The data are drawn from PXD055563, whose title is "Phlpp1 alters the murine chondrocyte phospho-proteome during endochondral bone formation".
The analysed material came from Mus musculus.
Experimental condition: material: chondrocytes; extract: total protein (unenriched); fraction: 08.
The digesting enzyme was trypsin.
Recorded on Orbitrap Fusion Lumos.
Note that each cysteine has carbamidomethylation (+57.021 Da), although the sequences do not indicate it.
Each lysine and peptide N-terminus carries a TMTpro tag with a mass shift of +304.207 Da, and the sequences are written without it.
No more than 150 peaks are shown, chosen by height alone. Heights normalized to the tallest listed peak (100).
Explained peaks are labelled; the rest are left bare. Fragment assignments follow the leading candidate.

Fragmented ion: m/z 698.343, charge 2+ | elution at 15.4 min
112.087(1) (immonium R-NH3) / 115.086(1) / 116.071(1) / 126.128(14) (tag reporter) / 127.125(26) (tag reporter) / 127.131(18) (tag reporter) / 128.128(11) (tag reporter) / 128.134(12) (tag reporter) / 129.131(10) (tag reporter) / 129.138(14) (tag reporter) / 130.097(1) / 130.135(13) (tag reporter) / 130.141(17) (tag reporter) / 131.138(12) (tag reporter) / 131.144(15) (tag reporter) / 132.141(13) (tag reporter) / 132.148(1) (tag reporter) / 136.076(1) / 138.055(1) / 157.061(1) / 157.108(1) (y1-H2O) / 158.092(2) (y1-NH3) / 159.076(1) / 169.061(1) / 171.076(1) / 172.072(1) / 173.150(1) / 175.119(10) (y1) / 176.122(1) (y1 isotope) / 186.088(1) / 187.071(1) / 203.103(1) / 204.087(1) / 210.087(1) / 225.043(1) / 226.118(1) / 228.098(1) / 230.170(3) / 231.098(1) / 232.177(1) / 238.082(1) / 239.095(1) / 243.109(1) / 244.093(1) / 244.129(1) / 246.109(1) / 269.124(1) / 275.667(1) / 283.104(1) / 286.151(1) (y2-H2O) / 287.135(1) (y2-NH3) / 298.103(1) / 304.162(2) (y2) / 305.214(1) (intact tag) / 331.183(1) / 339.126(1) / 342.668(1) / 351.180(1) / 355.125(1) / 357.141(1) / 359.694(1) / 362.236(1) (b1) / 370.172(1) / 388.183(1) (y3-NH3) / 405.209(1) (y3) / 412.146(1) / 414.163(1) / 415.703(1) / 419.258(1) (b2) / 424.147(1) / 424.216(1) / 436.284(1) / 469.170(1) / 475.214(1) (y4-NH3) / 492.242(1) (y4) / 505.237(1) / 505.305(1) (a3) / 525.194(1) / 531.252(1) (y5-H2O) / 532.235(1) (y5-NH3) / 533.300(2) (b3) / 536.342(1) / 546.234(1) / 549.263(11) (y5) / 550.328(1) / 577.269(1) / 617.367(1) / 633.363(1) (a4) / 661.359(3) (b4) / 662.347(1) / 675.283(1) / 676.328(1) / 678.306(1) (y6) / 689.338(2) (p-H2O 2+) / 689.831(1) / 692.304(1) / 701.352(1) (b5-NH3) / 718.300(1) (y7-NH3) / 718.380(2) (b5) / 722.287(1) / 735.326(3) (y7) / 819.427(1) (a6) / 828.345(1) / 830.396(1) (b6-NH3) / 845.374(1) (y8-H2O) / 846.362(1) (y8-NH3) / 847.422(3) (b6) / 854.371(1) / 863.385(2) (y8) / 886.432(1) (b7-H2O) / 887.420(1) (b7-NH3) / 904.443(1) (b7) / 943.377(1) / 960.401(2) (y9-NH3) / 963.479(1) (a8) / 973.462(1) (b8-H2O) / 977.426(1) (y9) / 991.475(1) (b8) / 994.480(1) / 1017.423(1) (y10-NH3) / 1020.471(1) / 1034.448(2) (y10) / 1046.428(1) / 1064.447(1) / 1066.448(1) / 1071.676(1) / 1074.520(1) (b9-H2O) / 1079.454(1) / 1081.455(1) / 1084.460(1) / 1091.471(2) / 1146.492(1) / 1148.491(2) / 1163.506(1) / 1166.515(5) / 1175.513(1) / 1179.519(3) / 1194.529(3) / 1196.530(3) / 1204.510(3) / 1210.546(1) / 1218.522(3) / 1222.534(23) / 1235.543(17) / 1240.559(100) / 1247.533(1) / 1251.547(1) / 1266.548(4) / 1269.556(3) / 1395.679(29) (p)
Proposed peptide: GGNQGEGSTER
Probability correct: 99%
Also possible: none
Mods: only the fixed ones
Explained intensity: 55%
Bonds covered: 10 of 10
Measured neutral mass: 1394.671 Da
Residues whose order the peaks leave open: none